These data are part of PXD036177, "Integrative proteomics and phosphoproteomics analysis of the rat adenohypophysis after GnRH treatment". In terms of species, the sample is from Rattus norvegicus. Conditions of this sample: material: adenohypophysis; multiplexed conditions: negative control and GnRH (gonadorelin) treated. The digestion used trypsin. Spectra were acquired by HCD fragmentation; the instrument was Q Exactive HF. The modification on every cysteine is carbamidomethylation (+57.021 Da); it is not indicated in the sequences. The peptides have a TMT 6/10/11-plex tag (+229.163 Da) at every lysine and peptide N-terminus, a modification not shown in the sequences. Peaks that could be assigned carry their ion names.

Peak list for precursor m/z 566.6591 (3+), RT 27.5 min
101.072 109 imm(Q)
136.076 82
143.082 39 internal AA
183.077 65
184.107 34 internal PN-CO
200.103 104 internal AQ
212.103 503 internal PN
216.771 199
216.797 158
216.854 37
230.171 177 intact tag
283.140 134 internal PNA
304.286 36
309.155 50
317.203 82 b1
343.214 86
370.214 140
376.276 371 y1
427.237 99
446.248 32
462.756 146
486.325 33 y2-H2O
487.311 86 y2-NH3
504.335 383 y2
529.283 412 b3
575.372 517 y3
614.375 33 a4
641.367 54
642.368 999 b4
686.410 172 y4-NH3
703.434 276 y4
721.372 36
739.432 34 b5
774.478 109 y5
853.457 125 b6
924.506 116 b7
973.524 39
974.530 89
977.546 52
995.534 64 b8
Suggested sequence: SPDLPNAAQAQK (confidence 99%)
PTMs: only the fixed ones
Chemical formula: C68[13C]8H126N18[15N]2O23
Theoretical neutral mass: 1696.9514 Da
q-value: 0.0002
Organism: Rattus norvegicus
Stretches of unproven order: P2-D3